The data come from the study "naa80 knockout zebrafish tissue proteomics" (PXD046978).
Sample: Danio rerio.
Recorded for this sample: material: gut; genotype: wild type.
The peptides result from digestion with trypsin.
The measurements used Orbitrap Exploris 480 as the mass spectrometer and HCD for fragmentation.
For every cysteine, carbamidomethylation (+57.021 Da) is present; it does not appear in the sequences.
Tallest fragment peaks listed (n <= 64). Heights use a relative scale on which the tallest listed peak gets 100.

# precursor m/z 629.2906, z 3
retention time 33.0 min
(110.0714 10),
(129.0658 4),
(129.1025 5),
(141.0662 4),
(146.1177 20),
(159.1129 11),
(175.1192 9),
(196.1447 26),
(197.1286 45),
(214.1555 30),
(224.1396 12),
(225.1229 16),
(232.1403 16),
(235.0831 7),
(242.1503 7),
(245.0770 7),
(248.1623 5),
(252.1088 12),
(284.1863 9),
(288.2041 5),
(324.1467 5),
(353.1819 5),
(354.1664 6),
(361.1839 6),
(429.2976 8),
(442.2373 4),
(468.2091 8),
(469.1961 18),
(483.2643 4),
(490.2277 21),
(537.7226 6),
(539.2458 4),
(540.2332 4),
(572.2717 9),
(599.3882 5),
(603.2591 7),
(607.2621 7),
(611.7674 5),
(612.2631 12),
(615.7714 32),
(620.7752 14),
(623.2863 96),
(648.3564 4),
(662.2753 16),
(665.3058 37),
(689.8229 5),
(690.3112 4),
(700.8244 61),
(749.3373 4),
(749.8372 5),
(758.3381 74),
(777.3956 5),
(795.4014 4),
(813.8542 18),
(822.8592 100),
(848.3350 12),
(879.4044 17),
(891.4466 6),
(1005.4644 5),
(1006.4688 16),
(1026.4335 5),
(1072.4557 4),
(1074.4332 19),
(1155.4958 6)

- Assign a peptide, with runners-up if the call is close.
  #1 QLEDAVRPEGEGDEEGR	confident

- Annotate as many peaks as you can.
  m/z 822.8592: y15(2+)
m/z 623.2863: precursor-H2O(3+)
m/z 758.3381: y14(2+)
m/z 700.8244: y13(2+)
m/z 665.3058: y12(2+)
m/z 615.7714: y11(2+)
m/z 214.1555: a2
m/z 490.2277: y4
m/z 1074.4332: y10
m/z 469.1961: b4-NH3
m/z 813.8542: y15-H2O(2+)
m/z 879.4044: y16(2+)
m/z 662.2753: y6
m/z 232.1403: y2
m/z 225.1229: b2-NH3
m/z 224.1396: b2-H2O
m/z 848.3350: y8
m/z 175.1192: y1
m/z 468.2091: b4-H2O
m/z 242.1503: b2
m/z 607.2621: y11-NH3(2+)
m/z 245.0770: internal-ED
m/z 354.1664: b3-NH3
m/z 361.1839: y3
m/z 537.7226: y10(2+)
m/z 749.8372: y14-H2O(2+) iso1
m/z 353.1819: b3-H2O
m/z 689.8229: b13-H2O(2+)
m/z 795.4014: b7-NH3
m/z 690.3112: b13-NH3(2+)
m/z 540.2332: b5-NH3
m/z 749.3373: y14-H2O(2+)
m/z 539.2458: b5-H2O